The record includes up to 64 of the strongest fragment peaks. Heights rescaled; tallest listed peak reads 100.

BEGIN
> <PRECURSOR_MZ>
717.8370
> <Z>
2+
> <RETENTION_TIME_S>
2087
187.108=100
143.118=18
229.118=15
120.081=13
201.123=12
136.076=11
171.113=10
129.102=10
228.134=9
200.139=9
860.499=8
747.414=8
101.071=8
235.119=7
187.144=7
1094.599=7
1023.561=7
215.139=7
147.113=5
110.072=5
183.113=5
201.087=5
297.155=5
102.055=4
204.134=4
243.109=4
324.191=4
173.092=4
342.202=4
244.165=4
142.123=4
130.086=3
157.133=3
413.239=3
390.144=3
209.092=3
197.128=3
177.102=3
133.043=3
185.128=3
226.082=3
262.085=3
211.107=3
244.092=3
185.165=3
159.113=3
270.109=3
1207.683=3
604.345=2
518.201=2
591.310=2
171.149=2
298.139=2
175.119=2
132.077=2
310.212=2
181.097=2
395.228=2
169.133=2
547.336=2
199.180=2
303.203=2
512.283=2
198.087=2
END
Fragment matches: y2 +PA at 187.11 | b2 +AV at 171.11 | b3 +G at 228.13 | y3-H2O at 297.16 | y3-NH3 at 298.14 | a2 at 143.12 | a3 at 200.14 | int M(+15.99)NQ at 390.14 | int M(+15.99)NQQ at 518.20 | imm. Q at 101.07 | imm. E at 102.06 | imm. F at 120.08
Candidates:
1. AVGFNELM(+15.99)NQQPA | 90%
Molecular formula: C61H95N17O21S | Precursor mass error: -1.0 ppm | Matched intensity: 45% | Bonds covered: 3 of 12 | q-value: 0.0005 | Protein match: Trigger factor (tig, B6EHK2) | Position in protein: 420-432 | Organism: Aliivibrio salmonicida | Measured neutral mass: 1433.659 Da | Order not shown by the fragments: A1-V2, F4-Q11, P12-A13
Further peaks fit a co-eluting peptide: EVIAYIAERFPK (2+), giving y1 at 147.11 | b2 at 229.12 | y2 at 244.17 | b3 at 342.20 | b4 at 413.24 | y4 at 547.34 | y6 at 747.41 | y7 at 860.50 | y8 at 1023.56 | y9 at 1094.60 | y10 at 1207.68

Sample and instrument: The material is from Aliivibrio salmonicida LFI1238. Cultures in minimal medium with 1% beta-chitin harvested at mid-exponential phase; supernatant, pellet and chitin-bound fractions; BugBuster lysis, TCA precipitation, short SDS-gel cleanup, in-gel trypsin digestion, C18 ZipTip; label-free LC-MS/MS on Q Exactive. Sample details: strain: LFI1238; medium: minimal medium with 1% beta-chitin as sole carbon source; time: mid-exponential phase. Proteins were proteolysed with trypsin. Spectra from Q Exactive, fragmentation method HCD.